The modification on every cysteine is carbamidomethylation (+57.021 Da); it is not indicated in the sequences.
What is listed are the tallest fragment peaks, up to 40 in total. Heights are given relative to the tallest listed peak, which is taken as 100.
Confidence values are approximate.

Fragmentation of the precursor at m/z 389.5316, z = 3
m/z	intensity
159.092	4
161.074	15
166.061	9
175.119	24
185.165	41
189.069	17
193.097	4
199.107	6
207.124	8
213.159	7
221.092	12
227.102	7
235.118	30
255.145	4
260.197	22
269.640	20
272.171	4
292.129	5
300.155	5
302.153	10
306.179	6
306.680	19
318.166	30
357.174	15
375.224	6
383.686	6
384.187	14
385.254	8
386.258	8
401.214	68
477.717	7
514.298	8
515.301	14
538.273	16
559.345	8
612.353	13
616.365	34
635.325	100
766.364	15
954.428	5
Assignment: VLGMMPHPER [very high]
PTMs: none
Elemental formula: C50H83N15O13S2
Precursor error: -0.6 ppm
Share of listed intensity explained: 55%
Cleavages seen: 5 of 9
Protein match: Phosphoribosylformylglycinamidine synthase subunit PurQ (purQ, Q5LS78)
Species: Ruegeria pomeroyi
Stretches of unproven order: V1-L2, G3-M5, P8-E9
Fragment matches: 175.119 [y1] | 538.273 [y4] | 269.640 [y4²⁺] | 635.325 [y5] | 318.166 [y5²⁺] | 954.428 [y8] | 477.717 [y8²⁺] | 213.159 [b2] | 383.686 [b7²⁺] | 384.187 [y3-NH3] | 185.165 [a2] | 161.074 [internal GM-CO] | 189.069 [internal GM] | 199.107 [internal PE-CO] | 207.124 [internal PH-CO] | 227.102 [internal PE] | 235.118 [internal PH] | 302.153 [internal LGM]

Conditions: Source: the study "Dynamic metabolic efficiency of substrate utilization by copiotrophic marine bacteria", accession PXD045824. The study covers Alteromonas macleodii and Ruegeria pomeroyi DSS-3. The sample: strain: DSS-3; material: cells; medium: acetate. The digest was prepared with trypsin. Spectra from Orbitrap Fusion.